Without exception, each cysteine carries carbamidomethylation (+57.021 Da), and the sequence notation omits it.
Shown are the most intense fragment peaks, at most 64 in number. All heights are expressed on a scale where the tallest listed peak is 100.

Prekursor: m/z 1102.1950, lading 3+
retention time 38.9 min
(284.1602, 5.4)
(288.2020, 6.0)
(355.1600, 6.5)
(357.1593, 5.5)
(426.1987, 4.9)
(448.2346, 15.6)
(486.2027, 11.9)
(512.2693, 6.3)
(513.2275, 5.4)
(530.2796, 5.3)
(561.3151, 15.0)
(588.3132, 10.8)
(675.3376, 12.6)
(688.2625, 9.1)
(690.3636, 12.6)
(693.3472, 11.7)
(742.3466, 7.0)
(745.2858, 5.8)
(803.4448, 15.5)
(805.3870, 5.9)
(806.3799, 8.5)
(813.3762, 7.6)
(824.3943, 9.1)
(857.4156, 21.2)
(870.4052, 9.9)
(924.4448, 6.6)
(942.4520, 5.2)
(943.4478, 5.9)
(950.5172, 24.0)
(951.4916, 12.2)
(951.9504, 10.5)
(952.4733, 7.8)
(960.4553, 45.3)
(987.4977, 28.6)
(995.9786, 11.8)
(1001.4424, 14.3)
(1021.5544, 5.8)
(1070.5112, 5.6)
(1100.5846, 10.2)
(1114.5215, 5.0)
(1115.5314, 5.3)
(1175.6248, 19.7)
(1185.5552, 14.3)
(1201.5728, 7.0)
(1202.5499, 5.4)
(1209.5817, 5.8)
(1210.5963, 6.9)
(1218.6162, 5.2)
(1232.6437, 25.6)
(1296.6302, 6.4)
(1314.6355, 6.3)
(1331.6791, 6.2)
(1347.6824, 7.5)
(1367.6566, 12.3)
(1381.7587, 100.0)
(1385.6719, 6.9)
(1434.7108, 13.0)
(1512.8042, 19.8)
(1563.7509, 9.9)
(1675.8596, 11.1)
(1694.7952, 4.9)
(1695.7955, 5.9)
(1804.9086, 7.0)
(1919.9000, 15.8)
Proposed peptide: SIPGAEASSAAAGMLAPQMESDGPGAFLELCLR
P(correct): 99%
Modified residues: only the fixed ones
Chemical formula: C140H226N38O48S3
Calculated mass: 3303.5574 Da
Matched intensity: 50%
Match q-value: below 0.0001
Precursor neutral mass: 3303.563 Da
Ions assigned:
960.4553 → y17^2+
1232.6437 → y11
950.5172 → y7
1175.6248 → y10
1919.9000 → y17
448.2346 → y3
803.4448 → y6
561.3151 → y4
1434.7108 → y13
690.3636 → y5
1367.6566 → b16-18
486.2027 → internal PQME
995.9786 → y18^2+
588.3132 → y10^2+
951.9504 → y17-17^2+
1563.7509 → y14
688.2625 → internal PQMESD
1347.6824 → y12
1201.5728 → b14
1385.6719 → b16
924.4448 → b11-18
355.1600 → internal PGAE
1296.6302 → y25^2+
1314.6355 → b15
288.2020 → y2
1695.7955 → y15 M+1
943.4478 → b11 M+1
1021.5544 → y8
1070.5112 → b13
357.1593 → internal PQM
513.2275 → internal PGAEAS
942.4520 → b11
426.1987 → internal PGAEA
1694.7952 → y15
Further peaks fit a co-eluting peptide: TSIVEYMPALLPIEDADISK [z=2] - b5 530.2796, b6 693.3472, y9 987.4977, y10 1100.5846, y13 1381.7587, y14 1512.8042, y15 1675.8596, y16 1804.9086

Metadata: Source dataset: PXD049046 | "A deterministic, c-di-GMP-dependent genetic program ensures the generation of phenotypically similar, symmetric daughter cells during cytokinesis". Organism(s): Myxococcus xanthus. Enzyme used for proteolysis: trypsin. Instrument: Orbitrap Exploris 480, HCD.